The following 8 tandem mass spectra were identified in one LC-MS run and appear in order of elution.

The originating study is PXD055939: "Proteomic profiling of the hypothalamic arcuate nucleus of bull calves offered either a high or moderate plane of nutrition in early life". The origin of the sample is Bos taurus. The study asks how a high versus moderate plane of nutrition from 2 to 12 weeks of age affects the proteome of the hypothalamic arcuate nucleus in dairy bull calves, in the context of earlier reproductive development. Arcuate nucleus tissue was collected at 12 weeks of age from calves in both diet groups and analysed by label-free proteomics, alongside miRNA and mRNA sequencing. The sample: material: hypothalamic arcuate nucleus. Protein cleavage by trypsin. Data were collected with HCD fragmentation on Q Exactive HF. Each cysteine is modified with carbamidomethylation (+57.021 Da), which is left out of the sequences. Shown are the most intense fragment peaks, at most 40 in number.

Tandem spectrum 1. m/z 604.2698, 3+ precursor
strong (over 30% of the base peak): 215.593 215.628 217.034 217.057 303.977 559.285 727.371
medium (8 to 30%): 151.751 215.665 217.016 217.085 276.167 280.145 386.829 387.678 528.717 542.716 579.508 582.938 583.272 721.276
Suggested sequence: (+42.01)-M(+15.99)EHHQPEHPAPGETR, 0.90
Calculated mass: 1809.7853 Da
Precursor mass error: +1.3 ppm
Intensity explained: 35%
Species: Bos taurus
Marked peaks: 276.17 y2 | 280.15 y5++ | 542.72 b8++ | 559.29 y5 | 582.94 parent-CH4SO+++ | 583.27 parent-CH4SO+++ M+1 | 721.28 b5 | 727.37 y7

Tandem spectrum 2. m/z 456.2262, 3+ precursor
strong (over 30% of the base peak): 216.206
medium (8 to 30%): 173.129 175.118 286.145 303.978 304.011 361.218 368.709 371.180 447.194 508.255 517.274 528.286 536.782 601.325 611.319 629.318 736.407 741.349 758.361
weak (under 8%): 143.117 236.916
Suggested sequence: TERIEETM(+15.99)SVR, 0.99
Calculated mass: 1365.6558 Da
Precursor mass error: +0.7 ppm
Intensity explained: 35%
Species: Bos taurus
Marked peaks: 175.12 y1 | 361.22 y3 | 371.18 b6-NH3++ | 508.26 y4 | 601.33 a5 | 611.32 b5-H2O | 629.32 b5 | 741.35 b6-NH3 | 758.36 b6

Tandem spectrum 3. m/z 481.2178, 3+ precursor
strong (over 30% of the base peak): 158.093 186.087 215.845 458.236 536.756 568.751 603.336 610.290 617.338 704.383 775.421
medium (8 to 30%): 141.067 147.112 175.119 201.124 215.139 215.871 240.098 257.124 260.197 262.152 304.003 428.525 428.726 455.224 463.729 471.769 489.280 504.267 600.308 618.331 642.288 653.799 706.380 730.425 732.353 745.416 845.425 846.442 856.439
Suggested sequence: ASFGM(+15.99)DEEERVR, 0.90
Calculated mass: 1440.6303 Da
Precursor mass error: +0.9 ppm
Intensity explained: 25%
Species: Bos taurus
Marked peaks: 141.07 b2-H2O | 158.09 y1-NH3 | 175.12 y1 | 428.53 y10+++ | 536.76 y9-CH4SO++ | 568.75 y9++ | 610.29 y10-CH4SO++ | 642.29 y10++

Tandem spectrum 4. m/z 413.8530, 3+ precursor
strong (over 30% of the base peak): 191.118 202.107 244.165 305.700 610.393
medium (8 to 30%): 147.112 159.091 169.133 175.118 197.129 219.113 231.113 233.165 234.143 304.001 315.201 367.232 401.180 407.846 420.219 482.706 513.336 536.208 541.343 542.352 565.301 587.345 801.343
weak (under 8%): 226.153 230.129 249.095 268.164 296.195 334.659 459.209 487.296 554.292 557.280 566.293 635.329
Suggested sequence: QFYDEHWSK, 0.99
Calculated mass: 1238.5356 Da
Precursor mass error: +1.2 ppm
Intensity explained: 16%
Species: Bos taurus
Marked peaks: 147.11 y1 | 159.09 immonium W | 234.14 y2 | 334.66 y5-H2O++ | 401.18 y6++ | 407.85 parent-H2O+++ | 420.22 y3 | 482.71 y7++ | 536.21 b4-H2O | 557.28 y4 | 801.34 y6

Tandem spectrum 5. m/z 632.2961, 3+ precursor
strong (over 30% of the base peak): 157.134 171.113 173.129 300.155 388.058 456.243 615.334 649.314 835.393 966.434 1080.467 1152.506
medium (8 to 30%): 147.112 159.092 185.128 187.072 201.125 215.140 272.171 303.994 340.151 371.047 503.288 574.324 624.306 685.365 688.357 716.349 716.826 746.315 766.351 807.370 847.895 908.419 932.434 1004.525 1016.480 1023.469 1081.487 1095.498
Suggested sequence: SLYVAEYHSEPVEDEK, 0.90
Calculated mass: 1893.8632 Da
Precursor mass error: +1.7 ppm
Intensity explained: 13%
Species: Bos taurus
Marked peaks: 147.11 y1 | 173.13 a2 | 201.13 b2 | 716.35 y6 | 716.83 y12++ | 766.35 y13++ | 847.90 y14++ | 932.43 y8

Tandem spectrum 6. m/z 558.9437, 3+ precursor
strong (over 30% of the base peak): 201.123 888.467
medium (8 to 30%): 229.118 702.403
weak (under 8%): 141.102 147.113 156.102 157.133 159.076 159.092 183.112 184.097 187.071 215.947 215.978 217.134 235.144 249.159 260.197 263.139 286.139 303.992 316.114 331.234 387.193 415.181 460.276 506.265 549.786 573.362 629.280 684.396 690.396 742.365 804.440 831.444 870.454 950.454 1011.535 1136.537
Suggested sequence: YVYIWSTYHDLSK, 0.90
Calculated mass: 1673.8090 Da
Precursor mass error: +0.2 ppm
Intensity explained: 5%
Species: Bos taurus
Marked peaks: 147.11 y1 | 159.09 immonium W | 235.14 a2 | 263.14 b2 | 950.45 y8 | 1136.54 y9

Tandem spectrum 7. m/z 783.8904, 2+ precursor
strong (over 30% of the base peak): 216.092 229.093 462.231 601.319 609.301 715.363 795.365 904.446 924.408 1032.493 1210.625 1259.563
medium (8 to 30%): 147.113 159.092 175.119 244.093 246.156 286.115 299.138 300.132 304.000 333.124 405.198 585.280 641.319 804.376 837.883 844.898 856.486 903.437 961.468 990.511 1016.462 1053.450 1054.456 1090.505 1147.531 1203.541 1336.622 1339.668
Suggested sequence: NNGAGYFVEHLAFK, 0.90
Calculated mass: 1565.7627 Da
Precursor mass error: +2.3 ppm
Intensity explained: 11%
Species: Bos taurus
Marked peaks: 147.11 y1 | 229.09 b2 | 286.12 b3 | 1210.63 y10
Likely co-fragmented peptide: AFVHWYVGEGM(+15.99)EEGEFSEAR [z=3] - 175.12 y1 | 246.16 y2 | 462.23 y4 | 609.30 y5 | 641.32 b5 | 795.37 y7 | 924.41 y8 | 1053.45 y9

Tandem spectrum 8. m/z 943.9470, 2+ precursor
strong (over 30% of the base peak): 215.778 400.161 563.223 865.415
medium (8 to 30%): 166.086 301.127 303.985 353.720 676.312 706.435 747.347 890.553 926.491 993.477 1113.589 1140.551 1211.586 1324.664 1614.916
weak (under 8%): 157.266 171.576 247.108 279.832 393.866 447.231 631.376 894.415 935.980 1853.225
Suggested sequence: DFHYIAFGAPGTYNWK, 0.90
Calculated mass: 1885.8788 Da
Precursor mass error: +0.4 ppm
Intensity explained: 48%
Species: Bos taurus
Marked peaks: 301.13 internal HY | 400.16 b3 | 447.23 y3 | 563.22 b4 | 676.31 b5 | 747.35 b6 | 865.42 y7 | 894.42 b7 | 993.48 y9 | 1140.55 y10 | 1211.59 y11 | 1324.66 y12